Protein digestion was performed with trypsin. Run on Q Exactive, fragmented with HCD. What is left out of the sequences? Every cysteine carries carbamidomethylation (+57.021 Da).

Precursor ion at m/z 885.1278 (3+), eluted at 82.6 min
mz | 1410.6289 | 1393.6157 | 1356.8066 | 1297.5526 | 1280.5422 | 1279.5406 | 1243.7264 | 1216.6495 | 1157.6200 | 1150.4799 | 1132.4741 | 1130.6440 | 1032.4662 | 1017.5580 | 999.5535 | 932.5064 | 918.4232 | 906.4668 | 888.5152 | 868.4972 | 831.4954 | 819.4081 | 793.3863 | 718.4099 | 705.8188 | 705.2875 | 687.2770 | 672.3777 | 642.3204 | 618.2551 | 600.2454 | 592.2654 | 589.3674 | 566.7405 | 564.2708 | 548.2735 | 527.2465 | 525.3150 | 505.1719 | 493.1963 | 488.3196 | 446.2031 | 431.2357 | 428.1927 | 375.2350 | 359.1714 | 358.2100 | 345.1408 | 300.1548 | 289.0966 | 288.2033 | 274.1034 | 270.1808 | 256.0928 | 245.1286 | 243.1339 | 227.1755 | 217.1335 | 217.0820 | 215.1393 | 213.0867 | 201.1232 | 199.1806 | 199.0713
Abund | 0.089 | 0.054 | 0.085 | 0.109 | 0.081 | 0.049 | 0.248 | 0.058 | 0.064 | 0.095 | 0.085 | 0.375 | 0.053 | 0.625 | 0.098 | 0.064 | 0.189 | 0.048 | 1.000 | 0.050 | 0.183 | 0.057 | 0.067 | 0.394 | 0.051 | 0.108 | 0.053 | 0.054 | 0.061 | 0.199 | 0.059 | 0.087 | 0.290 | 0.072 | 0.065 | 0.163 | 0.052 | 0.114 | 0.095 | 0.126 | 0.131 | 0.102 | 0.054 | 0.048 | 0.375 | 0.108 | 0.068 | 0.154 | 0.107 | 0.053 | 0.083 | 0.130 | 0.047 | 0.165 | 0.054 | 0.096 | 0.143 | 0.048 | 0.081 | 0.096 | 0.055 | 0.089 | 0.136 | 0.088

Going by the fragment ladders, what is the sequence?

Neutral mass 2652.362 Da (precursor m/z 885.1278, 3+).

Stepping through the y ions from the C-terminus, beginning from water plus a proton (19.018):
y2 288.2033: +269.1855 = a mass that would fit L/I + R
y3 375.2350: +87.0317 = S
y4 488.3196: +113.0846 = L/I
y5 589.3674: +101.0478 = T
y6 718.4099: +129.0425 = E
y7 831.4954: +113.0855 = L/I
y8 888.5152: +57.0198 = G
y9 1017.5580: +129.0428 = possibly E
y10 1130.6440: +113.0860 = L/I
y11 1243.7264: +113.0824 = L/I
y12 1356.8066: +113.0802 = L/I
End of the y ladder to MH+: 1296.56 = a gap, not read here

b series | from N-terminus | start H+ (1.007):
b2 217.0820: +216.0747 = a mass that would fit D + T, or E + S
b3 274.1034: +57.0214 = G
b4 345.1408: +71.0374 = A
b5 505.1719: +160.0311 = C(+57.02)
b6 618.2551: +113.0832 = L/I
b7 705.2875: +87.0324 = S
b ion 1150.4799: +445.1924 = a gap, not read here
b ion 1297.5526: +147.0727 = F
b ion 1410.6289: +113.0763 = L/I

Reading, N- to C-terminus: [gap 216.0747]GACLS[gap 445.1924]FLLL[gap 129.0428]GLETLS[gap 269.1855] (unresolved stretches are given as masses). I and L are not distinguished.

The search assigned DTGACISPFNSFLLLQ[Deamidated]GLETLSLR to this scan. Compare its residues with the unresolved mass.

DT weighs 216.075, for the gap of 216.0747.
PFNS weighs 445.196, for the gap of 445.1924.
Q[Deamidated] weighs 129.043, for the gap of 129.0428.
LR weighs 269.185, for the gap of 269.1855.
The peptide's calculated mass is 2652.347 Da.

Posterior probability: 99%
Peak annotations: {"888.5152": "y8", "1017.5580": "y9", "718.4099": "y6", "375.2350": "y3", "1130.6440": "y10", "589.3674": "y5", "1243.7264": "y11", "618.2551": "b6", "831.4954": "y7", "256.0928": "b3-H2O", "345.1408": "b4", "227.1755": "int. LL", "199.1806": "int. LL-CO", "488.3196": "y4", "274.1034": "b3", "1297.5526": "b12", "359.1714": "int. PFN", "705.2875": "b7", "300.1548": "int. LQ[Deamidated]G", "446.2031": "int. SPFN", "999.5535": "y9-H2O", "243.1339": "int. LQ[Deamidated]", "215.1393": "int. TL", "1150.4799": "b11", "505.1719": "b5", "201.1232": "int. IS", "1410.6289": "b13", "199.0713": "b2-H2O", "1132.4741": "b11-H2O", "1356.8066": "y12", "288.2033": "y2", "217.0820": "b2", "358.2100": "y3-NH3", "600.2454": "b6-H2O", "245.1286": "int. PF", "1393.6157": "b13-NH3", "687.2770": "b7-H2O", "289.0966": "int. GAC", "1279.5406": "b12-H2O", "217.1335": "int. PF-CO"}